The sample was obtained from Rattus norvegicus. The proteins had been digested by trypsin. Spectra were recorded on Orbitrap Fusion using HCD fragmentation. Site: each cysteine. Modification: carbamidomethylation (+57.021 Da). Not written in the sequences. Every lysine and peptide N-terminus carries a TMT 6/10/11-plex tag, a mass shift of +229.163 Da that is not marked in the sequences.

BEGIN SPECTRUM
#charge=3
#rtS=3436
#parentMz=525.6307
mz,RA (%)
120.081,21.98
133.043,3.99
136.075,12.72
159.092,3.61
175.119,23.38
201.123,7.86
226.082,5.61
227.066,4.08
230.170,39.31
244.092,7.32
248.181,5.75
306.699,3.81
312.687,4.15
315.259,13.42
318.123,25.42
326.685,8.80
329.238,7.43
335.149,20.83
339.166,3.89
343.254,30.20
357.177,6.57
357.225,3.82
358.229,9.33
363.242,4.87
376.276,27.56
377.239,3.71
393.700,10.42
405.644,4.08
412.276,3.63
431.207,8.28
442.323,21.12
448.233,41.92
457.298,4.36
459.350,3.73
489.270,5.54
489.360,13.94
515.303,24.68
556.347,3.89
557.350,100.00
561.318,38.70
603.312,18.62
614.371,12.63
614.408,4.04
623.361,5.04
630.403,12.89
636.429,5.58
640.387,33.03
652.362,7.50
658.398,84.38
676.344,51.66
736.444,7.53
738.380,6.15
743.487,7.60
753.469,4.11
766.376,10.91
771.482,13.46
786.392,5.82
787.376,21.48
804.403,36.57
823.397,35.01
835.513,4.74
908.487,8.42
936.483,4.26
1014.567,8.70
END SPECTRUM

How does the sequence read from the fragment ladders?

The 3+ precursor ion, m/z 525.6307, has neutral mass 1573.870 Da.

Start at 19.018 (water plus a proton) and follow the y series from the C-terminus:
y1 175.119: +156.101 = R
y2 335.149: +160.030 = C(+57.02)
y3 448.233: +113.084 = L/I
y4 561.318: +113.085 = L/I
y5 676.344: +115.026 = D
y6 804.403: +128.059 = Q
From the final y ion to the whole peptide (MH+): 770.47 = a gap that this step does not resolve

b ions read from the N-terminal end; the starting point is a proton (1.007):
b1 343.254: +342.247 = L/I with the terminal +229.16
b2 442.323: +99.069 = V
b3 557.350: +115.027 = D
b4 658.398: +101.048 = T
b5 771.482: +113.084 = L/I
b7 1014.567: +243.085 = a gap that could be D + Q, or E + N, or G + W

matched_peptide = IVDTLQDIICR; calculated_mass = 1573.870 Da. These steps cannot tell L from I.

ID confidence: confident, 99%
Fragment ions:
133.043: imm C(cam)
175.119: y1
230.170: tag ion
244.092: int(QD)
315.259: a1
318.123: y2-NH3
335.149: y2
343.254: b1
357.177: int(LQD)
393.700: y6-H2O^2
431.207: y3-NH3
442.323: b2
448.233: y3
557.350: b3
561.318: y4
630.403: a4
640.387: b4-H2O
658.398: b4
676.344: y5
743.487: a5
753.469: b5-H2O
771.482: b5
786.392: y6-H2O
787.376: y6-NH3
804.403: y6
1014.567: b7